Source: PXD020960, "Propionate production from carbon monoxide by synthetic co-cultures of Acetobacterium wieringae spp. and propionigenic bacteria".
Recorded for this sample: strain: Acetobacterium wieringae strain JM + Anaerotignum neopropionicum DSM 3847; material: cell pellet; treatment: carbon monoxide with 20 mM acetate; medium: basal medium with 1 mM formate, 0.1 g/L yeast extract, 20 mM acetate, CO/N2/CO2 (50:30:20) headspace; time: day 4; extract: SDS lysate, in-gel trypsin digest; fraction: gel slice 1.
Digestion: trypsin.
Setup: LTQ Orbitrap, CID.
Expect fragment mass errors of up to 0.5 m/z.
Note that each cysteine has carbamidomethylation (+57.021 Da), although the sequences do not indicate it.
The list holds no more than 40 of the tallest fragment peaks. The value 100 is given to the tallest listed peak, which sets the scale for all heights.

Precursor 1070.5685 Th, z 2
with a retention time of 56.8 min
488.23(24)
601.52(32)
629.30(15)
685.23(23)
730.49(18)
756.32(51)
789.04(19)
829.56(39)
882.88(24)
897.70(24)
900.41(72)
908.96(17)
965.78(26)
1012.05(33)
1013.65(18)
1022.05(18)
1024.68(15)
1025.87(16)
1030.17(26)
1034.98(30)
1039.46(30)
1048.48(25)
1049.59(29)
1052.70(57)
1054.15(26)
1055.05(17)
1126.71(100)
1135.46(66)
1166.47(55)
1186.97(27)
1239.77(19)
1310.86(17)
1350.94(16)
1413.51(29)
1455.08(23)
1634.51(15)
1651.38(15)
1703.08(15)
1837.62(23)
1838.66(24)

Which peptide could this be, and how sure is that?
[Gln->pyro-Glu]-QVLTM[Oxidation]LAENGALADLLNAGAR
Estimated probability: 90%
Next best: none found

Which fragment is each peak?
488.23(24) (y5)
601.52(32) (y6)
629.30(15) (?)
685.23(23) (b6)
730.49(18) (?)
756.32(51) (b7)
789.04(19) (?)
829.56(39) (y8)
882.88(24) (?)
897.70(24) (?)
900.41(72) (y9)
908.96(17) (y18++)
965.78(26) (y19++)
1012.05(33) (?)
1013.65(18) (y10)
1022.05(18) (?)
1024.68(15) (?)
1025.87(16) (?)
1030.17(26) (?)
1034.98(30) (?)
1039.46(30) (b10-NH3)
1048.48(25) (?)
1049.59(29) (?)
1052.70(57) (?)
1054.15(26) (?)
1055.05(17) (?)
1126.71(100) (?)
1135.46(66) (?)
1166.47(55) (?)
1186.97(27) (?)
1239.77(19) (?)
1310.86(17) (?)
1350.94(16) (?)
1413.51(29) (?)
1455.08(23) (?)
1634.51(15) (?)
1651.38(15) (?)
1703.08(15) (?)
1837.62(23) (?)
1838.66(24) (?)

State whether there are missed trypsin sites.
The peptide contains none.

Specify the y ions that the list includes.
y5, y6, y8, y9, y10, y18 and y19.

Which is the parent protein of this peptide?
Aconitate hydratase (LNN31_01775, A0ABY6HFN5, Acetobacterium wieringae), residues 331 to 351 (other genes whose proteins hold it: 2).